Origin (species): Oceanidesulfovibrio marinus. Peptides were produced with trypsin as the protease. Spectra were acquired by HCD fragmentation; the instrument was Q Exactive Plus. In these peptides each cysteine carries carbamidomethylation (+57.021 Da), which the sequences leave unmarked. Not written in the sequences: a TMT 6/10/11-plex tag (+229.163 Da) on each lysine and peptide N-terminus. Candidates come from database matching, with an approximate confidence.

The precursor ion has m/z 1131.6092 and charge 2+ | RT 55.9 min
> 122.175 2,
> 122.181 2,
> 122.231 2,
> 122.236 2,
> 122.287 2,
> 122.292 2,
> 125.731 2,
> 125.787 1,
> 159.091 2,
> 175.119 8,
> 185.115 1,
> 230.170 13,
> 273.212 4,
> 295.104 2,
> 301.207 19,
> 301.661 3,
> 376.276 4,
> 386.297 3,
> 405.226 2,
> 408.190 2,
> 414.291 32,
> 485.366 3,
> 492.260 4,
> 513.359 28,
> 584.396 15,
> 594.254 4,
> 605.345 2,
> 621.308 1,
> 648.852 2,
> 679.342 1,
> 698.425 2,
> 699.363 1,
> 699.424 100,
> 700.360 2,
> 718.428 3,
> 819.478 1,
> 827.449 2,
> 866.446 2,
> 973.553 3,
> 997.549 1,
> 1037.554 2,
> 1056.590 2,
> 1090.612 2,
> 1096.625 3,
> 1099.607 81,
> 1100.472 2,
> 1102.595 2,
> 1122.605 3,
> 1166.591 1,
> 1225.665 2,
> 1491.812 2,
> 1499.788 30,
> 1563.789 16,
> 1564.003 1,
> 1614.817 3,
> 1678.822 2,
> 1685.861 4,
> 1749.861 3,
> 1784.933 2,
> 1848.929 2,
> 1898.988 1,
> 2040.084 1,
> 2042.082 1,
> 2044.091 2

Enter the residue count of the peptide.
Residue count: 19.

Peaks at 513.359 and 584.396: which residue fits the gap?
Observed 71.037, residue mass 71.037, matched to alanine (A).

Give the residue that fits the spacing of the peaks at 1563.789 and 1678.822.
Between the peaks lies a gap of 115.033, matching aspartate (D), for which the residue mass is 115.027.

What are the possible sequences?
  ALVADPSNVEAM[Oxidation]TLLSMVR (confidence 99%)

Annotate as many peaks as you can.
175.119 y1; 230.170 whole tag; 273.212 a1; 301.207 b1; 386.297 a2; 405.226 y3; 414.291 b2; 485.366 a3; 492.260 y4; 513.359 b3; 584.396 b4; 605.345 y5; 699.424 b5; 718.428 y6; 819.478 y7; 973.553 y9-CH4SO; 997.549 b8; 1037.554 y9; 1096.625 b9; 1099.607 p-CH4SO^2; 1102.595 y10-CH4SO; 1122.605 p-H2O^2; 1166.591 y10; 1225.665 b10; 1499.788 y14-CH4SO; 1563.789 y14; 1614.817 y15-CH4SO; 1678.822 y15; 1685.861 y16-CH4SO; 1749.861 y16; 1784.933 y17-CH4SO; 1848.929 y17

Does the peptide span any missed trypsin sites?
Missed cleavages: none.

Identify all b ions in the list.
b1, b2, b3, b4, b5, b8, b9 and b10.

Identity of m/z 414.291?
m/z 414.291 is assigned as b2, that is, the first 2 residues (AL), charge 1+.